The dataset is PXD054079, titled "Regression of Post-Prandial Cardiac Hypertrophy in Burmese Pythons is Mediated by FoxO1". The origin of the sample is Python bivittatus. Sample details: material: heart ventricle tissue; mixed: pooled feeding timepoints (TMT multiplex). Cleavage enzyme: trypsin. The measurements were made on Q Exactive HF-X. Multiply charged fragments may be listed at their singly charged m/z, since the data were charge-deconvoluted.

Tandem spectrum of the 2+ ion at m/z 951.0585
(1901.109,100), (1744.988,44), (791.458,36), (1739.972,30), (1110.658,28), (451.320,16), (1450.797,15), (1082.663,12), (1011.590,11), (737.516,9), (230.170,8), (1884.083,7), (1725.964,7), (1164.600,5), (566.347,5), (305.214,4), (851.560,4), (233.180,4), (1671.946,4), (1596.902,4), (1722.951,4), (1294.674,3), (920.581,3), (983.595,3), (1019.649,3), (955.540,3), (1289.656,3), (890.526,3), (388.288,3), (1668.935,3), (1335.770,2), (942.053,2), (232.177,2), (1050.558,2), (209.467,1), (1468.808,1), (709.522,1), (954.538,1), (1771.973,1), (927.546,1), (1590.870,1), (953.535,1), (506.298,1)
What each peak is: 451.32 -> y1; 566.35 -> y2; 791.46 -> y4; 890.53 -> y5; 1050.56 -> y6; 1164.60 -> y7; 737.52 -> b1; 851.56 -> b2; 1011.59 -> b3; 1110.66 -> b4; 1335.77 -> b6; 1450.80 -> b7; 709.52 -> a1; 983.60 -> a3; 1082.66 -> a4; 942.05 -> p-H2O++; 1901.11 -> p; 305.21 -> whole tag
Proposed peptide: (+304.21)-K(+304.21)NC(+57.02)VPQDK(+304.21)
Assignment confidence: 0.99
Close rivals: none found
Mods: a TMTpro tag on the N-terminus, a TMTpro tag on K1, carbamidomethylation on C3 and a TMTpro tag on K8
Molecular formula: C64[13C]21H144N16[15N]6O23S
Matched intensity: 64%
Backbone bonds with an ion: 6 of 7
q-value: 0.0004
Source protein: Sperm acrosome membrane-associated protein 4-like (LOC103054673, A0A9F2R4M6)
Species: Python bivittatus
Precursor neutral mass: 1900.102 Da
Residues whose order the peaks leave open: P5-Q6